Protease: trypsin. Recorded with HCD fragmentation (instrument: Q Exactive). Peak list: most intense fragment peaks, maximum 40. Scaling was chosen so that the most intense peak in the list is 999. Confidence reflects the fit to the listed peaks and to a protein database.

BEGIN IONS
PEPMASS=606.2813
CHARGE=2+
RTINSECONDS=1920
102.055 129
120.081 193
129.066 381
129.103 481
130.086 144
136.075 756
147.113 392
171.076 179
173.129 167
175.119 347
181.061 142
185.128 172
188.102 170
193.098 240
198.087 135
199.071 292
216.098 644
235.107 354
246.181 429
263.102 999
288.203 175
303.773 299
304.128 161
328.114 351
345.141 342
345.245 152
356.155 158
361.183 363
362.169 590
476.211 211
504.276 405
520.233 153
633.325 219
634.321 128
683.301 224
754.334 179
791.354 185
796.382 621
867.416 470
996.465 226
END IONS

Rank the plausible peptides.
{"TNEAYESERL": "high, 99%"}

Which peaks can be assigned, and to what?
288.203 = y2+ +RL | 504.276 = y4+ +SE | 633.325 = y5+ +E | 796.382 = y6+ +Y | 867.416 = y7+ +A | 996.465 = y8+ +E | 216.098 = b2+ +TN | 345.141 = b3+ +E | 198.087 = b2-H2O+ | 199.071 = b2-NH3+ | 328.114 = b3-NH3+ | 188.102 = a2+ | 102.055 = Imm-E | 136.075 = Imm-Y

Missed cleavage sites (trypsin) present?
Cleavage did not occur after R9; the total is 1.

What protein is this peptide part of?
GH10249p (Vmat, Q8IH57), residues 637 to 646.

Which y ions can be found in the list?
y2, y4, y5, y6, y7 and y8.